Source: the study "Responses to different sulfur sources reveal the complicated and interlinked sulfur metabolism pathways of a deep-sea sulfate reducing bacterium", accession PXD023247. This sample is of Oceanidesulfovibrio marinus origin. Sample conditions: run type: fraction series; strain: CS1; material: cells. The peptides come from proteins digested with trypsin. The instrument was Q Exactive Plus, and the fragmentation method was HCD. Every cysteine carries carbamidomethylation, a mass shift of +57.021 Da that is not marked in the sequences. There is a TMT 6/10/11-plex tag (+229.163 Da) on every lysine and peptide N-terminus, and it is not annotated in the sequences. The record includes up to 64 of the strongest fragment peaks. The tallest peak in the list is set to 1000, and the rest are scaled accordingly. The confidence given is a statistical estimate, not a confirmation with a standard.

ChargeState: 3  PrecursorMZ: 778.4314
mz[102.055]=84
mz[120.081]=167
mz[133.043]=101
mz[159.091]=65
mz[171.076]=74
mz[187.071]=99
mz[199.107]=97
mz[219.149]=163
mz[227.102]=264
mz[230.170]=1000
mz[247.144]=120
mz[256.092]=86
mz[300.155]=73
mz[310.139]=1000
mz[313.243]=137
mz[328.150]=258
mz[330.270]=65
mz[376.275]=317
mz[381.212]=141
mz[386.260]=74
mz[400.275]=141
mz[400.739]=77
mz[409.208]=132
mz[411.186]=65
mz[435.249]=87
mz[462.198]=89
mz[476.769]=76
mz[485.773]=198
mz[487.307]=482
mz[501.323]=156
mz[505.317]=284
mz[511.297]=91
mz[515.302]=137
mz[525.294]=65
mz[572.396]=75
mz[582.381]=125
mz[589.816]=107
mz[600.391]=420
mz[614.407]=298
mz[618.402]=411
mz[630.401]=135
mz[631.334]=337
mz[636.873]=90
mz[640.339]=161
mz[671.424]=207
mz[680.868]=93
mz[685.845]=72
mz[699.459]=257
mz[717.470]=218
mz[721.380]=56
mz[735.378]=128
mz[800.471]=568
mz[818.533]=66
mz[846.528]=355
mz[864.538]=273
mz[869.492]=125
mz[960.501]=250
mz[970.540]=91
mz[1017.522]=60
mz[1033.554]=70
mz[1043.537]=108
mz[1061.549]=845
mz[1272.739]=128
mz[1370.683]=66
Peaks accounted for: y1 +K 376.275 | y2 +E 505.317 | y3 +L 618.402 | y4 +V 717.470 | y5 +F 864.538 | y9 1272.739 | y9^2 636.873 | b2 +AV 400.275 | b3 +T 501.323 | b4 +L 614.407 | b5 +G 671.424 | b6 +E 800.471 | b7 +C 960.501 | b8 +T 1061.549 | b11 +PET(-h2o) 1370.683 | y2-H2O 487.307 | y3-H2O 600.391 | y4-H2O 699.459 | y5-H2O 846.528 | b8-H2O 1043.537 | a8 1033.554 | internal-GE 187.071 | internal-TP 199.107 | internal-VF-CO 219.149 | internal-PE 227.102 | internal-VF 247.144 | internal-LGE 300.155 | internal-PET(-h2o) 310.139 | internal-TPE 328.150 | internal-PET(-h2o)V 409.208 | internal-TPET(-h2o) 411.186 | imm E 102.055 | imm F 120.081 | imm C(cam) 133.043 | intact tag 230.170
Ranked matches:
1. AVTLGECTPET(-h2o)VFVLEK 55%
2. AVTLGECTPE(-h2o)TVFVLEK 30%
The doubt is over which residue is modified.
Protein's organism: Oceanidesulfovibrio marinus | Precursor neutral mass: 2332.272 Da